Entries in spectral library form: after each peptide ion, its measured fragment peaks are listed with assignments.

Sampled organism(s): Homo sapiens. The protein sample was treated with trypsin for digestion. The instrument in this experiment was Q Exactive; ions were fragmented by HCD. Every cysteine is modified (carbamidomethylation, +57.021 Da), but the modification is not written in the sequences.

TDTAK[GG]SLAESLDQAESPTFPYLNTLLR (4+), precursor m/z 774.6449
101.072|11 [imm(Q)]
102.056|9 [imm(E)]
103.055|4
110.072|22
115.087|3
116.071|3
120.081|100 [imm(F)]
129.066|5
129.103|12
130.065|4
130.087|11
136.076|44 [imm(Y)]
141.103|5
143.118|5
147.113|14
155.082|6
157.134|8
159.092|7
169.098|5
169.135|3
171.077|5
171.113|9
171.149|5
173.093|4
173.129|11
175.119|21 [y1+]
181.098|11
183.150|6
185.092|4
185.129|9
185.165|5
189.087|5 [a2+]
189.160|5
197.129|6
199.071|3 [b2-H2O+]
199.108|8
199.181|11
200.103|4
200.139|5
201.087|5
201.124|17
207.113|3
214.155|3
215.140|9
216.098|3
217.083|10 [b2+]
217.134|4
218.150|11
218.163|7
219.150|4
227.176|7
228.135|9
229.119|10
233.129|17
233.165|7
235.108|4
242.150|8
243.134|5
244.093|10
244.166|4
245.128|3
247.145|4
249.161|4
258.145|4
261.124|10
261.160|4
268.130|8 [int(SPT-H2O)]
272.161|3 [int(SLA)]
286.140|7 [int(SPT)]
288.120|4 [int(DTA)]
288.203|4 [y2+]
298.212|6
302.399|5
310.177|4
316.151|3 [int(SLD)]
328.167|4
341.219|3
356.230|4 [y6-H2O++]
375.204|6
383.193|3
401.288|4 [y3+]
485.275|4
495.294|23 [y8++]
502.337|6 [y4+]
510.277|3
514.302|4 [int(AK[GG]SL)]
568.831|3 [y9++]
616.381|18 [y5+]
622.355|4
623.362|5
631.306|5 [b5+]
729.465|20 [y6+]
736.447|4
806.477|4
807.481|6
831.423|4 [b7+]
892.531|14 [y7+]
922.481|3
989.581|43 [y8+]
1334.748|4 [y11+]
Probability correct: 99%